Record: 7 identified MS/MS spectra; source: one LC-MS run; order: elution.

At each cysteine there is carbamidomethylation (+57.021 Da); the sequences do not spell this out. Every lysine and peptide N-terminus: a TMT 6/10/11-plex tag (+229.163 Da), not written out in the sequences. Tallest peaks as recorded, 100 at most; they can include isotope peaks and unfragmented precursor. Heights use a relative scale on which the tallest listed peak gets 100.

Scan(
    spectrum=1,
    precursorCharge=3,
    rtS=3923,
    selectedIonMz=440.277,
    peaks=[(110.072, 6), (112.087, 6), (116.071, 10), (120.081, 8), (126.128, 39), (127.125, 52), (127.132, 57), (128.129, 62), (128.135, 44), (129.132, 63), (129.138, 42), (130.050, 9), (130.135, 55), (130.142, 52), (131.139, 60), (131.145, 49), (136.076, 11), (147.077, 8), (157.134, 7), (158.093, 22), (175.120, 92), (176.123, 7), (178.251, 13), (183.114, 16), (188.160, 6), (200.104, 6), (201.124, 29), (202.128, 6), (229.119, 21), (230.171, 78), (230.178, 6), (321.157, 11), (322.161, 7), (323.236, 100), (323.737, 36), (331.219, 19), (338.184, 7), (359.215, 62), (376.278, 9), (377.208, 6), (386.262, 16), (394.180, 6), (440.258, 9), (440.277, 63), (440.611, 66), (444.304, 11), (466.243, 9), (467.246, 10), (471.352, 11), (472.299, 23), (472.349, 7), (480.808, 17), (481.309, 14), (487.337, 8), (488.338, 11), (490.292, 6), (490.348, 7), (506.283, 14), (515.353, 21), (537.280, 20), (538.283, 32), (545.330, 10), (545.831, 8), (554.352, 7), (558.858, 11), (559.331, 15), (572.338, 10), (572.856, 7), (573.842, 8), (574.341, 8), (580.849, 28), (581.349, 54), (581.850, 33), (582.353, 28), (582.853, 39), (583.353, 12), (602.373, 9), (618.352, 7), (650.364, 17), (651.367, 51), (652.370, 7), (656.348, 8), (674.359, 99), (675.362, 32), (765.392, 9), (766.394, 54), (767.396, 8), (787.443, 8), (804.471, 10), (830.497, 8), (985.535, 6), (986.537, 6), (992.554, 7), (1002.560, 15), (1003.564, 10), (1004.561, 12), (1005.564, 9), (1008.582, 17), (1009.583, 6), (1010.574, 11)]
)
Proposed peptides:
1) EISDLKR (prob. 0.99)
PTMs: only the fixed ones; Molecular formula: C52[13C]8H105N13[15N]2O17; Intensity explained: 61%; Protein: D-lactate dehydrogenase (cytochrome) (Dhaf_3228, B8G1J4); Residues: 601-607; Residues whose order the peaks leave open: none
Annotation:
- 112.087: imm R-NH3
- 126.128: tag reporter
- 127.125: tag reporter
- 127.132: tag reporter
- 128.129: tag reporter
- 128.135: tag reporter
- 129.132: tag reporter
- 129.138: tag reporter
- 130.135: tag reporter
- 130.142: tag reporter
- 131.139: tag reporter
- 131.145: tag reporter
- 158.093: y1-NH3
- 175.120: y1
- 176.123: y1 iso1
- 230.171: tag ion
- 323.236: y3++
- 323.737: y3++ iso1
- 331.219: a1
- 359.215: b1
- 440.277: precursor+++
- 440.611: precursor+++ iso1
- 444.304: a2
- 472.299: b2
- 480.808: y6++
- 481.309: y6++ iso1
- 515.353: y2-NH3
- 559.331: b3
- 572.856: b6++
- 656.348: b4-H2O
- 674.359: b4
- 675.362: b4 iso1
- 787.443: b5
- 830.497: y5-NH3

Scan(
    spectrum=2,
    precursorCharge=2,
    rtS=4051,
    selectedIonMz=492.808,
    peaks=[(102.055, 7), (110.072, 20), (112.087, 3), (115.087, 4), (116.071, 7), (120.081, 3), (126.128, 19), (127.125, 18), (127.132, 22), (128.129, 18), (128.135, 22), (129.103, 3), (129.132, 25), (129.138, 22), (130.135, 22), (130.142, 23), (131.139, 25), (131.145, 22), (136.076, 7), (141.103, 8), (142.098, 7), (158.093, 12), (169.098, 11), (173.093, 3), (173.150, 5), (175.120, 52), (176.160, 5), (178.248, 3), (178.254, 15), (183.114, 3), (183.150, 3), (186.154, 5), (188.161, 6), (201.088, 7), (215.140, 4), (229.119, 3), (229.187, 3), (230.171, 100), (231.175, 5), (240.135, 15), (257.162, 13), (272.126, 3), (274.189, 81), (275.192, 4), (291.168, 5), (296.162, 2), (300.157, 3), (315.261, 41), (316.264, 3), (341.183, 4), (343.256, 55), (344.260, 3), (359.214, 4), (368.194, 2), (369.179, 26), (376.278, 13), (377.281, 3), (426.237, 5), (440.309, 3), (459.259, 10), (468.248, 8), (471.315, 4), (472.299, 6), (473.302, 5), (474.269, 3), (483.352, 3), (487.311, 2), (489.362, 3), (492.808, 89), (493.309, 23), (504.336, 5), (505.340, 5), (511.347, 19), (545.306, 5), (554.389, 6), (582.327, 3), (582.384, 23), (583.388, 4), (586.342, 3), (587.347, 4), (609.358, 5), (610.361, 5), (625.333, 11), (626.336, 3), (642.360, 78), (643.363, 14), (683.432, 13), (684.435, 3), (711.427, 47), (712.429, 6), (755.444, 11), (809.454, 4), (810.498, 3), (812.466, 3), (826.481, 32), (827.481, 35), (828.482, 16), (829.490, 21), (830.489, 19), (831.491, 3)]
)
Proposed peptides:
1) LPAAEVR (prob. 0.99)
PTMs: only the fixed ones; Molecular formula: C41[13C]4H78N11[15N]O12; Intensity explained: 76%; Protein: Putative RNA methylase (Dhaf_3242, B8G1K8); Residues: 286-292; Residues whose order the peaks leave open: none
Annotation:
- 102.055: imm E
- 112.087: imm R-NH3
- 126.128: tag reporter
- 127.125: tag reporter
- 127.132: tag reporter
- 128.129: tag reporter
- 128.135: tag reporter
- 129.132: tag reporter
- 129.138: tag reporter
- 130.135: tag reporter
- 130.142: tag reporter
- 131.139: tag reporter
- 131.145: tag reporter
- 141.103: int. PA-CO
- 158.093: y1-NH3
- 169.098: int. PA
- 173.093: int. AE-CO
- 175.120: y1
- 201.088: int. AE
- 229.119: int. EV
- 230.171: tag ion
- 231.175: tag ion iso1
- 240.135: int. PAA
- 257.162: y2-NH3
- 272.126: int. AAE
- 274.189: y2
- 275.192: y2 iso1
- 300.157: int. AEV
- 315.261: a1
- 316.264: a1 iso1
- 343.256: b1
- 344.260: b1 iso1
- 369.179: int. PAAE
- 440.309: b2
- 468.248: int. PAAEV
- 474.269: y4
- 483.352: a3
- 492.808: precursor++
- 493.309: precursor++ iso1
- 511.347: b3
- 545.306: y5
- 554.389: a4
- 582.384: b4
- 583.388: b4 iso1
- 625.333: y6-NH3
- 626.336: y6-NH3 iso1
- 642.360: y6
- 643.363: y6 iso1
- 683.432: a5
- 684.435: a5 iso1
- 711.427: b5
- 712.429: b5 iso1
- 810.498: b6

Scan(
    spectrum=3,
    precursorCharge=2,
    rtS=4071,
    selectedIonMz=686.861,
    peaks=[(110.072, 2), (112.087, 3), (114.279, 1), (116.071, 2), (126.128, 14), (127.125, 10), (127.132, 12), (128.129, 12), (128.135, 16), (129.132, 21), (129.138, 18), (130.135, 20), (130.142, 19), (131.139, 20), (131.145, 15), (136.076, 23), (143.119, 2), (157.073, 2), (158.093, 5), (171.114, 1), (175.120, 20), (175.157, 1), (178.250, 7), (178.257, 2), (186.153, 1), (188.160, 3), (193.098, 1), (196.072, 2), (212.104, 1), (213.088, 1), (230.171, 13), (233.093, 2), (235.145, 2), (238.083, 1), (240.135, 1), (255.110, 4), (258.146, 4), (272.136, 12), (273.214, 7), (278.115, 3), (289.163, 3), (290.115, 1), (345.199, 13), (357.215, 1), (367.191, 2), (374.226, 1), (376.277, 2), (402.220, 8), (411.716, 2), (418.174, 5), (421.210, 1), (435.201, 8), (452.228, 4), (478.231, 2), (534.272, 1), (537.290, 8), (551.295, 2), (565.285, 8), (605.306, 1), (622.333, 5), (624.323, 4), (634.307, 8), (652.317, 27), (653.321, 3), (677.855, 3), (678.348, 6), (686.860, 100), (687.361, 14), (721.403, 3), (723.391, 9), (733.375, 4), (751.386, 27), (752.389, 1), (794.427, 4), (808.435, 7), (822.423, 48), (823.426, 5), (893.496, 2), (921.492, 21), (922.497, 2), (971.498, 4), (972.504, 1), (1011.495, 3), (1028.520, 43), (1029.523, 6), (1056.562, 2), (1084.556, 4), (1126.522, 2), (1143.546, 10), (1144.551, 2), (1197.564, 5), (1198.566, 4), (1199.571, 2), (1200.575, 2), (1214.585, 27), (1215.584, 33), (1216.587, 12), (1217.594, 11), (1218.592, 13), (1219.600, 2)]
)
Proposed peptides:
1) DGYSVAVYNR (prob. 0.99)
PTMs: only the fixed ones; Molecular formula: C58[13C]4H94N15[15N]O19; Intensity explained: 79%; Protein: 6-phosphogluconate dehydrogenase NAD-binding (Dhaf_1318, B8G256); Residues: 27-36; Residues whose order the peaks leave open: none
Annotation:
- 112.087: imm R-NH3
- 126.128: tag reporter
- 127.125: tag reporter
- 127.132: tag reporter
- 128.129: tag reporter
- 128.135: tag reporter
- 129.132: tag reporter
- 129.138: tag reporter
- 130.135: tag reporter
- 130.142: tag reporter
- 131.139: tag reporter
- 131.145: tag reporter
- 136.076: imm Y
- 143.119: int. VA-CO
- 158.093: y1-NH3
- 171.114: int. VA
- 175.120: y1
- 230.171: tag ion
- 240.135: int. SVA-H2O
- 258.146: int. SVA
- 272.136: y2-NH3
- 278.115: int. YN
- 289.163: y2
- 345.199: b1
- 357.215: int. SVAV
- 374.226: a2
- 402.220: b2
- 421.210: int. YSVA
- 435.201: y3-NH3
- 452.228: y3
- 534.272: y4-NH3
- 537.290: a3
- 551.295: y4
- 565.285: b3
- 605.306: y5-NH3
- 622.333: y5
- 624.323: a4
- 634.307: b4-H2O
- 652.317: b4
- 653.321: b4 iso1
- 677.855: precursor-H2O++
- 678.348: precursor-NH3++
- 686.860: precursor++
- 687.361: precursor++ iso1
- 721.403: y6
- 723.391: a5
- 733.375: b5-H2O
- 751.386: b5
- 752.389: b5 iso1
- 794.427: a6
- 808.435: y7
- 822.423: b6
- 823.426: b6 iso1
- 893.496: a7
- 921.492: b7
- 922.497: b7 iso1
- 971.498: y8
- 972.504: y8 iso1
- 1011.495: y9-NH3
- 1028.520: y9
- 1029.523: y9 iso1
- 1056.562: a8
- 1084.556: b8

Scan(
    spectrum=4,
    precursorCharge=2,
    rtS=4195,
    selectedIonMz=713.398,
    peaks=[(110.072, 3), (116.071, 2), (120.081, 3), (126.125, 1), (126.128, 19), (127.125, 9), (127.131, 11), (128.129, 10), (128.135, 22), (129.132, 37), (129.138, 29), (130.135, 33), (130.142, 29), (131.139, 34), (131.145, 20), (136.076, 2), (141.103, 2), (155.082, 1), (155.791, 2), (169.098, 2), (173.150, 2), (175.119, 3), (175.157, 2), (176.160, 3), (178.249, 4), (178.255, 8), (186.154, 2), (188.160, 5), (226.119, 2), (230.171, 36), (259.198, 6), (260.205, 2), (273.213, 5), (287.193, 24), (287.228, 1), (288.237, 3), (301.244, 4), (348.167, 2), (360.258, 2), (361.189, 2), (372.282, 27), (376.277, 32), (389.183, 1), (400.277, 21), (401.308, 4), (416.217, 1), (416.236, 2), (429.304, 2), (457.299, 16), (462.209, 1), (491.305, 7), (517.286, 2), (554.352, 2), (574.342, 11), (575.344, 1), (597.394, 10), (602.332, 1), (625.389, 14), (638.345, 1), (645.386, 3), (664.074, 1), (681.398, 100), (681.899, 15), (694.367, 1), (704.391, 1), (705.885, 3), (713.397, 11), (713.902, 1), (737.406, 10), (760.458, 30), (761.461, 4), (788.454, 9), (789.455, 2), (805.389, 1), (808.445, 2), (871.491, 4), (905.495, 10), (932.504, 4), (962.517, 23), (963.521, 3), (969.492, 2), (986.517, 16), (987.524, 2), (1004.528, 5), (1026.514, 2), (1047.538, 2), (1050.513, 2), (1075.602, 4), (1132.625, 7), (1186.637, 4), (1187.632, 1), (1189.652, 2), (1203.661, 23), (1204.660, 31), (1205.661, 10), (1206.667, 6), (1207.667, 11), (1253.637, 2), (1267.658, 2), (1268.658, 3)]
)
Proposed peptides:
1) GIGPAYM[+15.9949]DK (prob. 0.99)
PTMs: oxidation on M7; Molecular formula: C58[13C]8H106N12[15N]2O18S; Intensity explained: 78%; Protein: Adenylosuccinate synthetase (purA, B8G0I5); Residues: 131-139; Residues whose order the peaks leave open: none
Annotation:
- 126.125: tag reporter
- 126.128: tag reporter
- 127.125: tag reporter
- 127.131: tag reporter
- 128.129: tag reporter
- 128.135: tag reporter
- 129.132: tag reporter
- 129.138: tag reporter
- 130.135: tag reporter
- 130.142: tag reporter
- 131.139: tag reporter
- 131.145: tag reporter
- 136.076: imm Y
- 226.119: int. GPA
- 230.171: tag ion
- 259.198: a1
- 287.193: b1
- 372.282: a2
- 376.277: y1
- 389.183: int. GPAY
- 400.277: b2
- 429.304: a3
- 457.299: b3
- 491.305: y2
- 554.352: b4
- 574.342: y3-CH4SO
- 575.344: y3-CH4SO iso1
- 597.394: a5
- 625.389: b5
- 638.345: y3
- 681.398: precursor-CH4SO++
- 681.899: precursor-CH4SO++ iso1
- 704.391: precursor-H2O++
- 713.397: precursor++
- 713.902: precursor++ iso1
- 737.406: y4-CH4SO
- 760.458: a6
- 761.461: a6 iso1
- 788.454: b6
- 789.455: b6 iso1
- 808.445: y5-CH4SO
- 871.491: b7-CH4SO
- 905.495: y6-CH4SO
- 962.517: y7-CH4SO
- 963.521: y7-CH4SO iso1
- 969.492: y6
- 986.517: b8-CH4SO
- 987.524: b8-CH4SO iso1
- 1026.514: y7
- 1050.513: b8
- 1075.602: y8-CH4SO

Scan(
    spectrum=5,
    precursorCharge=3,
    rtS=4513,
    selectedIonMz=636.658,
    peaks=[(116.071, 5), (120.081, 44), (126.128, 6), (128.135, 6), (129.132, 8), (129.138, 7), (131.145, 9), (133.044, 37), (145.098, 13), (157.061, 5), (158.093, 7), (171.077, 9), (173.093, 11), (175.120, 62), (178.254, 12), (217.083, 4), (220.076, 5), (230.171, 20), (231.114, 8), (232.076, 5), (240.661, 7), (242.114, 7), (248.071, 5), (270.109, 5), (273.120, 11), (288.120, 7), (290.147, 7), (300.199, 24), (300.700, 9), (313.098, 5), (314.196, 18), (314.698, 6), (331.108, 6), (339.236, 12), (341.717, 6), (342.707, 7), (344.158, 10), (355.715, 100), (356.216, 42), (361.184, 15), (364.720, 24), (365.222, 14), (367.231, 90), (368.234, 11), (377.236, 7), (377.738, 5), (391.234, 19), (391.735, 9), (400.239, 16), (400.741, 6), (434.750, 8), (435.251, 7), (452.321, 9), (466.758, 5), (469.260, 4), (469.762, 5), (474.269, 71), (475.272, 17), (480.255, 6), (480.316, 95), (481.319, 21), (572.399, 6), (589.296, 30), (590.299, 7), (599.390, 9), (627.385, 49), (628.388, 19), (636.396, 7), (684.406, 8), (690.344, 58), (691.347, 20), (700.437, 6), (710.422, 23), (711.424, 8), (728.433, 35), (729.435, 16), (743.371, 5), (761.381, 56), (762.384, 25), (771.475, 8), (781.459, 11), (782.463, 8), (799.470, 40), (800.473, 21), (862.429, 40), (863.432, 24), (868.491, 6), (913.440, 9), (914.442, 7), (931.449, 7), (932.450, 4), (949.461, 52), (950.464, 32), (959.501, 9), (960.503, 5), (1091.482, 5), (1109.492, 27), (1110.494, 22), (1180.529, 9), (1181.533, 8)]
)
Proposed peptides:
1) HLFTACSTATDLADR (prob. 0.99)
PTMs: only the fixed ones; Molecular formula: C78[13C]4H131N22[15N]O27S; Intensity explained: 90%; Protein: Transcriptional regulator, MarR family (Dhaf_4406, B8FVK9); Residues: 60-74; Residues whose order the peaks leave open: none
Annotation:
- 120.081: imm F
- 126.128: tag reporter
- 128.135: tag reporter
- 129.132: tag reporter
- 129.138: tag reporter
- 131.145: tag reporter
- 133.044: imm C(cam)
- 145.098: int. TA-CO
- 158.093: y1-NH3
- 173.093: int. TA
- 175.120: y1
- 217.083: int. TD
- 220.076: int. CS-CO
- 230.171: tag ion
- 232.076: int. AC
- 240.661: b2++
- 248.071: int. CS
- 270.109: int. ATD-H2O
- 273.120: y2-NH3
- 288.120: int. ATD
- 290.147: y2
- 314.196: b3++
- 314.698: b3++ iso1
- 339.236: a1
- 344.158: y3-NH3
- 355.715: b4-H2O++
- 356.216: b4-H2O++ iso1
- 361.184: y3
- 364.720: b4++
- 365.222: b4++ iso1
- 367.231: b1
- 368.234: b1 iso1
- 391.234: b5-H2O++
- 391.735: b5-H2O++ iso1
- 400.239: b5++
- 400.741: b5++ iso1
- 452.321: a2
- 474.269: y4
- 475.272: y4 iso1
- 480.255: b6++
- 480.316: b2
- 481.319: b2 iso1
- 589.296: y5
- 590.299: y5 iso1
- 599.390: a3
- 627.385: b3
- 628.388: b3 iso1
- 690.344: y6
- 691.347: y6 iso1
- 700.437: a4
- 710.422: b4-H2O
- 711.424: b4-H2O iso1
- 728.433: b4
- 729.435: b4 iso1
- 743.371: y7-H2O
- 761.381: y7
- 762.384: y7 iso1
- 771.475: a5
- 781.459: b5-H2O
- 782.463: b5-H2O iso1
- 799.470: b5
- 800.473: b5 iso1
- 862.429: y8
- 863.432: y8 iso1
- 931.449: y9-H2O
- 932.450: y9-H2O iso1
- 949.461: y9
- 950.464: y9 iso1
- 959.501: b6
- 960.503: b6 iso1
- 1091.482: y10-H2O
- 1109.492: y10
- 1110.494: y10 iso1
- 1180.529: y11
- 1181.533: y11 iso1

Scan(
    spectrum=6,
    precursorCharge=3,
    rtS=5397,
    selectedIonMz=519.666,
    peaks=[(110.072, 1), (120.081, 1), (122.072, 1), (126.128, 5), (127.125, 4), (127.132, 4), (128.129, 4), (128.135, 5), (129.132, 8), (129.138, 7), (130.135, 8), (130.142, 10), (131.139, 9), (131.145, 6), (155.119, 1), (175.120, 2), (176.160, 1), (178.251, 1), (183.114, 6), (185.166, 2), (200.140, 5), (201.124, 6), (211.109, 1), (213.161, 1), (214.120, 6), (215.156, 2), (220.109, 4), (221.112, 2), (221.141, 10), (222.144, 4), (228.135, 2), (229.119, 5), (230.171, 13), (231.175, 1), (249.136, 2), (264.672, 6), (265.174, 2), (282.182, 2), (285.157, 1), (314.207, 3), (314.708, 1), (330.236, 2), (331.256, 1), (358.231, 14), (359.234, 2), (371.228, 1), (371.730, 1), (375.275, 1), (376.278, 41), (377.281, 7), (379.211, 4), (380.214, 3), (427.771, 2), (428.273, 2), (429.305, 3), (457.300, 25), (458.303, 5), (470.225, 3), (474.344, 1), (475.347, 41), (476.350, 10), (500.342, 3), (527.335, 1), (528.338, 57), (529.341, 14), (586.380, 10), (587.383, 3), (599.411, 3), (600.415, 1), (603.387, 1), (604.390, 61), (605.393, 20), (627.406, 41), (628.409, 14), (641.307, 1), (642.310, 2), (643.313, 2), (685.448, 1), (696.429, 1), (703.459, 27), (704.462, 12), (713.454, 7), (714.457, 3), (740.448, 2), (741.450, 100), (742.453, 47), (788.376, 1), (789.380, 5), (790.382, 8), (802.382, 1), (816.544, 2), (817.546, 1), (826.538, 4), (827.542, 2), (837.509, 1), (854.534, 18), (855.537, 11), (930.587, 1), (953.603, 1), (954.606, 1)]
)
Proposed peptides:
1) QVAVNIVEVK (prob. 0.99)
PTMs: only the fixed ones; Molecular formula: C65[13C]8H127N15[15N]2O19; Intensity explained: 88%; Protein: Small ribosomal subunit protein uS3 (rpsC, B8G1X2); Residues: 97-106; Residues whose order the peaks leave open: none
Annotation:
- 126.128: tag reporter
- 127.125: tag reporter
- 127.132: tag reporter
- 128.129: tag reporter
- 128.135: tag reporter
- 129.132: tag reporter
- 129.138: tag reporter
- 130.135: tag reporter
- 130.142: tag reporter
- 131.139: tag reporter
- 131.145: tag reporter
- 185.166: int. IV-CO
- 200.140: int. NI-CO
- 201.124: int. VE-CO
- 211.109: int. VE-H2O
- 213.161: int. IV
- 214.120: int. VN
- 228.135: int. NI
- 229.119: int. VE
- 230.171: tag ion
- 231.175: tag ion iso1
- 285.157: int. AVN
- 330.236: a1
- 358.231: b1
- 359.234: b1 iso1
- 376.278: y1
- 377.281: y1 iso1
- 429.305: a2
- 457.300: b2
- 458.303: b2 iso1
- 475.347: y2
- 476.350: y2 iso1
- 500.342: a3
- 528.338: b3
- 529.341: b3 iso1
- 586.380: y3-H2O
- 587.383: y3-H2O iso1
- 599.411: a4
- 600.415: a4 iso1
- 604.390: y3
- 605.393: y3 iso1
- 627.406: b4
- 628.409: b4 iso1
- 685.448: y4-H2O
- 703.459: y4
- 704.462: y4 iso1
- 713.454: a5
- 714.457: a5 iso1
- 741.450: b5
- 742.453: b5 iso1
- 816.544: y5
- 817.546: y5 iso1
- 826.538: a6
- 827.542: a6 iso1
- 837.509: b6-NH3
- 854.534: b6
- 855.537: b6 iso1
- 930.587: y6
- 953.603: b7
- 954.606: b7 iso1

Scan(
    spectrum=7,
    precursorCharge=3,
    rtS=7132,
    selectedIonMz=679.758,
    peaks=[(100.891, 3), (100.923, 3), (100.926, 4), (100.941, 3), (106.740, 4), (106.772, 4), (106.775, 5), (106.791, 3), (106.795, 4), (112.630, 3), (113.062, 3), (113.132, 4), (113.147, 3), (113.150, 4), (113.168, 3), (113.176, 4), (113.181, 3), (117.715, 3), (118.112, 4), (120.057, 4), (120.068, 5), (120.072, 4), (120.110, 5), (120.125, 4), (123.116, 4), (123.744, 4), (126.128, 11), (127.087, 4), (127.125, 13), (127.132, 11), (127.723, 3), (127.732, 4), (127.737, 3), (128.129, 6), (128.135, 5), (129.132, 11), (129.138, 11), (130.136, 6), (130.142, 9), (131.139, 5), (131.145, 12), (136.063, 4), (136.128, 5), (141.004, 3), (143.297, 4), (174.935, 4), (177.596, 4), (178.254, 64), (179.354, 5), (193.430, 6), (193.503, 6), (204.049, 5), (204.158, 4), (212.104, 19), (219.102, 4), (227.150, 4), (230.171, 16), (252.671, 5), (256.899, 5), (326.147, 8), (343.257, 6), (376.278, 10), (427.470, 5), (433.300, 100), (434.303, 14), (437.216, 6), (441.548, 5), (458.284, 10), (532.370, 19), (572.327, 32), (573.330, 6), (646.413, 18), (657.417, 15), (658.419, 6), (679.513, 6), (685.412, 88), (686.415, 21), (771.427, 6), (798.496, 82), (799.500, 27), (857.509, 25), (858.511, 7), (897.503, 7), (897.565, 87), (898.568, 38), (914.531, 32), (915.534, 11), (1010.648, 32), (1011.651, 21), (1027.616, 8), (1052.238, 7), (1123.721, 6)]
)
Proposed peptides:
1) IDNIIVLIGPNNVGK (prob. 0.99)
PTMs: only the fixed ones; Molecular formula: C87[13C]8H163N21[15N]2O25; Intensity explained: 75%; Protein: ATP-dependent endonuclease of the OLD family-like protein (Dhaf_4449, B8FVQ2); Residues: 23-37; Residues whose order the peaks leave open: P10-N11
Annotation:
- 126.128: tag reporter
- 127.125: tag reporter
- 127.132: tag reporter
- 128.129: tag reporter
- 128.135: tag reporter
- 129.132: tag reporter
- 129.138: tag reporter
- 130.136: tag reporter
- 130.142: tag reporter
- 131.139: tag reporter
- 131.145: tag reporter
- 212.104: int. PN
- 230.171: tag ion
- 326.147: int. PNN
- 343.257: b1
- 376.278: y1
- 433.300: y2
- 434.303: y2 iso1
- 458.284: b2
- 532.370: y3
- 572.327: b3
- 573.330: b3 iso1
- 646.413: y4
- 657.417: a4
- 658.419: a4 iso1
- 685.412: b4
- 686.415: b4 iso1
- 798.496: b5
- 799.500: b5 iso1
- 857.509: y6
- 858.511: y6 iso1
- 897.503: y7-NH3
- 897.565: b6
- 898.568: b6 iso1
- 914.531: y7
- 915.534: y7 iso1
- 1010.648: b7
- 1011.651: b7 iso1
- 1027.616: y8

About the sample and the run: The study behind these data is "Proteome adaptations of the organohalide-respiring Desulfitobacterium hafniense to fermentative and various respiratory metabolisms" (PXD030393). This sample is of Desulfitobacterium hafniense DCB-2 origin. enzyme=trypsin. The peptide ions were fragmented by HCD; the mass spectrometer was Orbitrap Fusion Lumos.